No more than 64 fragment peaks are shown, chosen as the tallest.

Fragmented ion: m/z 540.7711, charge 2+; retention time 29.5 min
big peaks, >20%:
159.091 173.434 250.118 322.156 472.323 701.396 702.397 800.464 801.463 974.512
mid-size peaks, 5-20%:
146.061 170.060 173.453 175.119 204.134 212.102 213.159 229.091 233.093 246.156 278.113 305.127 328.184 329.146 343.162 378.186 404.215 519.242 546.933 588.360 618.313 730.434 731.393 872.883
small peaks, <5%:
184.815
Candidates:
1. WYLVDAEGK, 90%
Mods: none; Molecular formula: C51H73N11O15; Calculated monoisotopic mass: 1079.5288 Da; Error: -1.0 ppm; Cleavages seen: 5 of 8; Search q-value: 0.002; Protein match: Large ribosomal subunit protein uL13 (rplM, Q18CJ1); Species: Clostridioides difficile
Fragment annotation: 204.134 y2 | 404.215 y4 | 519.242 y5 | 618.313 y6 | 731.393 y7 | 322.156 a2 | 159.091 imm W

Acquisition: In terms of species, the sample is from Clostridioides difficile 630. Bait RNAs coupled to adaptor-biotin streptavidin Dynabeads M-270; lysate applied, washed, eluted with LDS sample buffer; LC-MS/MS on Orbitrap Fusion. Proteolysis: trypsin. The spectra come from Orbitrap Fusion, and fragmentation was by HCD.